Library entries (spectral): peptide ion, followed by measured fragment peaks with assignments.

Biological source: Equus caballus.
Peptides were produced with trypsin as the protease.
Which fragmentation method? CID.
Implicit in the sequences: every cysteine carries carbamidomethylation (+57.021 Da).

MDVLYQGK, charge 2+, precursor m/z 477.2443
56.049   101 / 72.080   221 <imm V> /
83.021   25 / 86.096   68 <imm L/I> /
89.059   49 / 101.070   30 <imm Q> /
104.052   981 <imm M> / 106.048   79 /
116.069   25 / 120.079   18 /
129.102   75 <y1-18> / 130.085   19 <y1-17> /
157.060   27 / 185.165   32 <VL-28 internal> /
186.087   35 <QG internal> / 186.122   23 <y2-18> /
201.068   60 / 202.055   25 /
203.049   18 / 204.135   146 <y2> /
210.967   19 / 213.160   40 <VL internal> /
219.078   195 <a2> / 243.108   21 /
244.164   31 / 247.074   999 <b2> /
249.069   44 / 283.174   99 /
288.012   21 / 291.895   19 /
303.985   20 / 314.181   30 <y3-18> /
318.148   18 <a3> / 332.192   81 <y3> /
346.021   34 / 346.142   452 <b3> /
348.142   47 / 354.207   45 <y6^2> /
365.816   55 / 379.840   58 /
391.781   67 / 392.275   22 /
406.829   24 / 408.820   138 /
413.217   49 / 414.226   19 /
414.768   21 / 416.760   39 /
418.759   25 / 422.847   46 /
427.836   20 / 431.233   61 <a4> /
438.821   21 / 453.237   63 /
454.730   20 / 459.227   78 <b4> /
467.391   20 / 468.236   66 <precursor-18^2> /
468.727   43 <precursor-17^2> / 469.229   45 <precursor-17^2 isotope> /
469.330   37 / 469.703   22 /
470.333   52 / 473.267   27 /
473.338   22 / 473.473   19 /
473.758   21 / 473.794   20 /
474.868   19 / 475.310   20 /
480.279   32 / 481.229   21 /
482.237   26 / 483.291   18 /
485.353   22 / 486.223   22 /
486.780   18 / 487.321   33 /
487.359   22 / 488.230   20 /
488.278   33 / 489.224   33 /
489.256   24 / 491.544   45 /
491.881   30 / 492.219   34 /
492.299   20 / 493.147   20 /
495.254   533 <y4> / 555.763   24 /
587.335   20 / 591.313   22 <y5-17> /
608.339   678 <y5> / 609.253   18 /
614.281   21 / 707.317   47 /
707.408   604 <y6> / 733.418   19 /
765.424   23 / 822.433   597 <y7>
Confidence: high, 99%

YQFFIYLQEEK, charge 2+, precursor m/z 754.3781
70.065   50 / 72.080   179 /
74.059   57 / 86.096   140 <imm L/I> /
101.070   43 <imm Q> / 102.054   99 <imm E> /
120.080   122 <imm F> / 129.102   67 <y1-18> /
133.085   95 / 136.075   411 <imm Y> /
147.113   60 <y1> / 155.081   46 /
173.129   48 / 181.095   204 /
185.164   52 / 187.144   55 /
201.121   95 / 261.154   47 /
264.133   66 <a2> / 267.115   92 /
275.102   110 <b2-17> / 276.155   41 <y2> /
292.128   999 <b2> / 295.110   492 /
405.198   123 <y3> / 406.195   58 /
433.187   39 / 433.244   41 /
438.224   44 / 439.196   328 <b3> /
442.179   225 / 466.214   48 /
533.264   67 <y4> / 534.258   53 <YLQE internal> /
546.776   322 / 553.275   38 /
586.267   81 <b4> / 592.692   40 /
620.310   168 / 620.815   204 /
628.339   93 <y5-18> / 637.829   59 /
646.342   78 <y5> / 649.974   40 /
660.740   39 / 697.385   39 /
698.854   46 / 699.351   60 <b5> /
700.059   55 / 700.351   83 /
707.684   49 / 720.677   45 /
720.815   40 / 721.022   90 /
728.012   42 / 728.346   62 /
733.717   208 / 734.053   137 /
734.376   44 / 736.357   49 /
737.040   43 / 738.384   58 /
738.668   66 / 741.930   55 /
743.371   40 / 745.870   40 <precursor-17^2> /
746.360   47 / 747.336   55 /
749.064   44 / 750.130   40 /
751.010   39 / 751.367   47 /
752.333   44 / 756.372   58 /
762.947   47 / 763.956   51 /
765.362   44 / 765.870   50 /
766.614   40 / 766.860   49 /
767.358   99 / 767.406   44 /
769.959   46 / 773.863   60 /
809.404   252 <y6> / 844.518   47 /
853.294   38 / 862.402   40 <b6> /
864.435   44 / 871.265   42 /
898.749   39 / 906.380   46 /
915.480   66 / 922.484   76 <y7> /
923.493   81 <y7 isotope> / 1069.556   167 <y8> /
1092.546   290 / 1199.584   40 <y9-17> /
1216.625   353 <y9> / 1239.631   40
Confidence: high, 99%

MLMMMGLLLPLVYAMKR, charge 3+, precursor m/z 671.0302
57.068   50 / 58.065   163 /
73.065   57 / 83.021   49 /
86.096   303 <imm L/I> / 89.059   234 /
104.051   140 <imm M> / 104.106   79 /
120.081   81 / 129.104   61 /
133.085   290 / 134.964   103 /
143.116   67 / 155.098   48 /
165.079   47 / 172.115   80 /
175.099   86 / 177.111   178 /
199.127   84 / 200.237   54 /
210.112   48 / 217.136   664 <a2> /
221.139   67 / 228.136   57 /
235.091   48 / 245.131   517 <b2> /
250.157   47 / 251.662   48 /
328.989   59 / 376.172   169 <b3> /
378.178   52 / 400.250   291 /
415.254   113 / 422.233   66 /
454.172   58 / 459.278   67 /
460.281   70 / 487.141   56 /
489.137   62 / 489.274   53 <y8^2> /
493.808   50 / 547.321   48 /
551.556   60 / 559.422   72 /
561.609   48 / 589.994   57 /
596.031   53 / 600.323   48 /
602.369   53 <y10^2> / 602.869   69 <y10^2 isotope> /
603.360   54 / 607.388   88 /
616.513   48 / 616.646   54 /
649.304   55 / 653.275   51 /
657.249   63 / 658.515   58 /
658.898   202 <y11^2> / 659.134   65 /
659.256   107 / 659.502   57 /
662.332   89 / 662.880   49 /
663.424   118 / 664.437   75 /
665.035   77 <precursor-18^3> / 666.438   56 /
667.855   55 / 668.351   97 <y5> /
669.275   68 / 669.363   72 /
673.461   62 / 673.627   48 /
677.251   56 / 679.298   55 /
679.423   64 / 681.428   999 /
682.263   51 / 684.403   49 /
685.132   47 / 685.446   67 /
687.474   625 / 687.924   99 /
688.362   138 / 694.106   47 /
744.086   47 / 752.941   186 <y13^2> /
767.423   55 <y6> / 800.286   48 /
811.116   58 / 818.459   136 <y14^2> /
818.956   157 <y14^2 isotope> / 883.979   218 <y15^2> /
884.478   360 <y15^2 isotope> / 913.508   68 /
941.020   61 / 972.552   50 /
977.557   131 <y8> / 1205.721   61
Confidence: high, 99%

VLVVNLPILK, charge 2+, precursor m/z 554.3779
58.064   102 / 70.063   81 <imm P> /
72.079   68 <imm V> / 86.095   159 <imm L/I> /
87.042   79 / 89.058   999 /
90.060   39 / 102.570   36 /
118.086   37 / 120.078   37 /
131.069   80 / 133.084   767 /
135.091   51 / 147.111   96 <y1> /
155.599   71 / 165.099   36 /
177.110   410 / 177.610   35 /
185.163   261 <a2> / 187.146   70 /
188.101   69 / 199.136   85 /
207.636   72 / 210.112   36 /
212.962   44 / 213.159   447 <b2> /
221.137   124 / 243.148   77 /
251.662   59 / 252.159   46 /
265.162   107 / 276.153   52 /
309.191   43 / 312.227   42 <b3> /
353.213   54 / 372.217   172 /
374.217   54 / 383.297   39 /
393.211   48 / 394.199   294 /
397.239   53 / 398.235   55 /
410.172   70 / 421.943   38 /
426.121   40 / 435.821   40 /
444.801   40 / 448.305   57 <y8^2> /
458.223   40 / 459.744   38 /
461.107   347 / 463.102   54 /
463.811   50 / 464.205   41 /
466.102   39 / 469.683   38 /
471.648   38 / 475.136   38 /
477.800   56 / 478.730   37 /
487.122   73 / 487.706   37 /
490.127   39 / 497.717   35 /
503.113   105 / 504.131   46 /
505.117   59 / 506.123   69 /
508.749   40 / 518.678   45 /
519.063   82 / 527.774   36 /
532.986   37 / 538.320   48 /
540.349   65 / 542.225   37 /
543.252   42 / 546.216   47 /
546.834   52 / 547.257   38 /
547.339   73 / 549.264   58 /
550.343   60 / 552.257   41 /
560.309   46 / 560.806   49 /
563.351   126 / 565.367   46 /
568.284   48 / 568.395   37 /
568.792   49 / 583.416   44 <y5> /
697.456   136 <y6> / 701.392   37 /
703.904   36 / 767.462   41 /
784.489   40 / 796.528   201 <y7> /
828.519   73 / 895.596   201 <y8>
Confidence: high, 98%